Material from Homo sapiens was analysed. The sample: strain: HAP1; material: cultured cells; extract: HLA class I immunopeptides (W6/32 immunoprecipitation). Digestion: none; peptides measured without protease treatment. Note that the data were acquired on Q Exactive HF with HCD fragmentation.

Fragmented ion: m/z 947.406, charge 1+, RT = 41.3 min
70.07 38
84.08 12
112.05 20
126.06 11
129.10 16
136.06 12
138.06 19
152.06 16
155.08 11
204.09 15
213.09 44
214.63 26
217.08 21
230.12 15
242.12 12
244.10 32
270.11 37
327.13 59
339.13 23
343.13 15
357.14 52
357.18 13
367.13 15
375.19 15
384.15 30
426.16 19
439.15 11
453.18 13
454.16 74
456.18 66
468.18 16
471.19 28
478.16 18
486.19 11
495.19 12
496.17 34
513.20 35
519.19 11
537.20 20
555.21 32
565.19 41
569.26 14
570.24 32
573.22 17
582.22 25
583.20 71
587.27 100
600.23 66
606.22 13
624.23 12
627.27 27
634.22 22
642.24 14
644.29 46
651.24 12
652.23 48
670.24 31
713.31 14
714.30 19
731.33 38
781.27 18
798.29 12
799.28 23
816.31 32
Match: SESGPDNEL
P(correct): 0.99
Close rivals: none
Intensity explained: 46%
Bond coverage: 5 of 8
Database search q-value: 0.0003
Protein match: E3 ubiquitin-protein ligase RNF135 (RNF135, Q8IUD6)
Residues: 159-167
Species: Homo sapiens
Order taken from the database: S1-E2, P5-D6, N7-E8
Ions assigned: 375.19 is y3 | 587.27 is y5 | 644.29 is y6 | 731.33 is y7 | 217.08 is b2 | 573.22 is b6 | 816.31 is b8 | 357.18 is y3-18 | 569.26 is y5-18 | 570.24 is y5-17 | 627.27 is y6-17 | 713.31 is y7-18 | 714.30 is y7-17 | 343.13 is b4-18 | 555.21 is b6-18 | 670.24 is b7-17 | 798.29 is b8-18 | 799.28 is b8-17 | 242.12 is int(SGP) | 270.11 is int(GPD) | 327.13 is int(PDN) | 357.14 is int(SGPD) | 384.15 is int(GPDN) | 456.18 is int(PDNE) | 70.07 is immonium P